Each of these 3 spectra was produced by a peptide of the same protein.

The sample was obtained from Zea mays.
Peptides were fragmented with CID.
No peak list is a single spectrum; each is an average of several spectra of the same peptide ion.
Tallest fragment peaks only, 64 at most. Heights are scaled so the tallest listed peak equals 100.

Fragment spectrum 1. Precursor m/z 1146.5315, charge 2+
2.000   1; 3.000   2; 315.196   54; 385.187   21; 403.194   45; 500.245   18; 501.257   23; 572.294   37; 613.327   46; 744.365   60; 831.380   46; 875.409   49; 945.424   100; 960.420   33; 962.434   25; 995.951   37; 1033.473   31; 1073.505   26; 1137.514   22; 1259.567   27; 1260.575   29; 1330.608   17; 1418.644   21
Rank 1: MGITPIMMSAGELESGN[Deamidated]AGEPAK
Estimated confidence: 0.99
Fragment ions: 945.424 y19++ | 744.365 b7 | 315.196 y3 | 875.409 b8 | 831.380 y9 | 613.327 b6 | 403.194 b4 | 995.951 y20++ | 572.294 y6 | 960.420 y10 | 1033.473 b10 | 1260.575 y13 iso1 | 1259.567 y13 | 1073.505 y11 | 962.434 b9 | 501.257 y5 | 1137.514 precursor-H2O++ | 385.187 b4-H2O | 500.245 b5 | 1330.608 y14

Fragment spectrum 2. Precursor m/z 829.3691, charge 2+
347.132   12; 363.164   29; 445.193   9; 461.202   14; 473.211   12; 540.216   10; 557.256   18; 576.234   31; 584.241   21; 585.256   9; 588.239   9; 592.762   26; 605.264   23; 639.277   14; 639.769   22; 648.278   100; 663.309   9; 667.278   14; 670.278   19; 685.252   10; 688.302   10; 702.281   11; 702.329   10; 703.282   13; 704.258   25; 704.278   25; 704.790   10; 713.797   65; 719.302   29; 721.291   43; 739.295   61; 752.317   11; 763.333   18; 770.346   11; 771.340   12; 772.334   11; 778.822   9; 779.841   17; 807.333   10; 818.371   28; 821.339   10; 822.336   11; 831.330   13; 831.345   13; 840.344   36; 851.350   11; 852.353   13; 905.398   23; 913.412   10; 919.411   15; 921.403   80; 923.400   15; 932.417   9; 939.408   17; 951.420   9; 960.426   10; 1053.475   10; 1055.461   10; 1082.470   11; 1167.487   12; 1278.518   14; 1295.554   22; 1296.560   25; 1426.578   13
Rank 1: MGGTTQYTVNNQMVN
Estimated confidence: 0.99
Fragment ions: 921.403 b9-H2O | 739.295 b7 | 721.291 b7-H2O | 840.344 b8 | 576.234 b6 | 363.164 y3 | 719.302 y6 | 818.371 y7 | 1296.560 b12 iso1 | 605.264 y5 | 1295.554 b12 | 939.408 b9 | 919.411 y8 | 1278.518 b12-NH3 | 1426.578 b13 | 347.132 b4 | 473.211 y4-H2O | 1167.487 b11 | 822.336 b8-H2O | 1082.470 y9 | 702.281 y6-NH3 | 588.239 y5-NH3

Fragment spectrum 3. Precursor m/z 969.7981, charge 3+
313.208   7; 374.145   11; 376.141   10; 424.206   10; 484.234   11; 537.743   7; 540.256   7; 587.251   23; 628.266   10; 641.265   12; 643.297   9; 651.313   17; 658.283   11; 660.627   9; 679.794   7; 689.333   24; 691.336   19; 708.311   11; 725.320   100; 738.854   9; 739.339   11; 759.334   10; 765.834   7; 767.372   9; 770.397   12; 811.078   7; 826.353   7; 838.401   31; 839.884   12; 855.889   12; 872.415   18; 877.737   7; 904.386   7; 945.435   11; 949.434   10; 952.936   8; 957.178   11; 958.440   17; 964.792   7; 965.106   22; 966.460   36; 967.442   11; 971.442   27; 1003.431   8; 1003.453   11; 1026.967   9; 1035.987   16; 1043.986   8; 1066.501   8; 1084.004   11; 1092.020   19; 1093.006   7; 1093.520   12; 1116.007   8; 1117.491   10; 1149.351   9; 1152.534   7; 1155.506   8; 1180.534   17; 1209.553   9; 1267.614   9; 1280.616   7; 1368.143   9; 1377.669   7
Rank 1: NQMVNATLMNIADNPTNVQLPGM[Oxidation]YNK
Estimated confidence: 0.99
Fragment ions: 725.320 y6 | 966.460 y8 | 838.401 y7 | 689.333 y12++ | 587.251 b5 | 872.415 b8 | 641.265 b6-NH3 | 1003.453 b9 | 658.283 b6 | 374.145 b3 | 424.206 y3 | 949.434 y8-NH3 | 628.266 y5 | 1117.491 b10 | 759.334 b7 | 1267.614 y23++ | 1209.553 y22-NH3++ | 1066.501 y19-NH3++ | 952.936 y17++ | 1152.534 y21-NH3++ | 1280.616 y11 | 1377.669 y12

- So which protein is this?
  Ribulose bisphosphate carboxylase/oxygenase activase, chloroplastic (RCA1, Q9ZT00).

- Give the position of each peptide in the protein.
  MGITPIMMSAGELESGNAGEPAK (178-200), MGGTTQYTVNNQMVN (233-247), NQMVNATLMNIADNPTNVQLPGMYNK (243-268).

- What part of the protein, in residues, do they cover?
  Coverage 14% (59/433 residues).